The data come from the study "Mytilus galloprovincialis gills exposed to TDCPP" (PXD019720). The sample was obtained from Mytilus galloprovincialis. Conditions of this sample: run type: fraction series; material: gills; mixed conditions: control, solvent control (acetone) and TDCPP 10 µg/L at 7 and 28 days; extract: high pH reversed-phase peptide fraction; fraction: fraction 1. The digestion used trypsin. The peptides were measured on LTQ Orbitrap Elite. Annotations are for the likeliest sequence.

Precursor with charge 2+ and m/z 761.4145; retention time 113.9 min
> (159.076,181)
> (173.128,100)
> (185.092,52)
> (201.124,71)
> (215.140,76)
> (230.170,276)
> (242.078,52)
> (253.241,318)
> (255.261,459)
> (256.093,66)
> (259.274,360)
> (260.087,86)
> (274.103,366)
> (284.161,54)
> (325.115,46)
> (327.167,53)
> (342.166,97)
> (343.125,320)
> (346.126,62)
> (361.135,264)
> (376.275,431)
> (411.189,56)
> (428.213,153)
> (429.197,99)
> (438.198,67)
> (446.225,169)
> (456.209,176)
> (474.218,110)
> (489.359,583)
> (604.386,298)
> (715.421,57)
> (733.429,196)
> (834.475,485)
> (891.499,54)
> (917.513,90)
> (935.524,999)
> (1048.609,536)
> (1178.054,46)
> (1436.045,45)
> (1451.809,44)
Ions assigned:
376.275  y(1) +K(+229.16)
489.359  y(2) +L
604.386  y(3) +D
733.429  y(4) +E
834.475  y(5) +T
935.524  y(6) +T
1048.609  y(7) +I
159.076  b(2) +TG
274.103  b(3) +D
361.135  b(4) +S
474.218  b(5) +L
715.421  y(4)-H2O
917.513  y(6)-H2O
256.093  b(3)-H2O
343.125  b(4)-H2O
456.209  b(5)-H2O
446.225  a(5)
173.128  int SL-CO
201.124  int SL
215.140  int IT
242.078  int GDS-H2O
260.087  int GDS
346.126  int TED
230.170  cleaved tag
Proposed sequence: TGDSLITTEDLK(+229.16) 0.99
PTMs: a TMT 6/10/11-plex tag on K12
Elemental formula: C62[13C]4H113N14[15N]O25
Precursor mass error: +0.5 ppm
Intensity explained: 75%
Backbone bonds with an ion: 10 of 11
Stretches of unproven order: T1-G2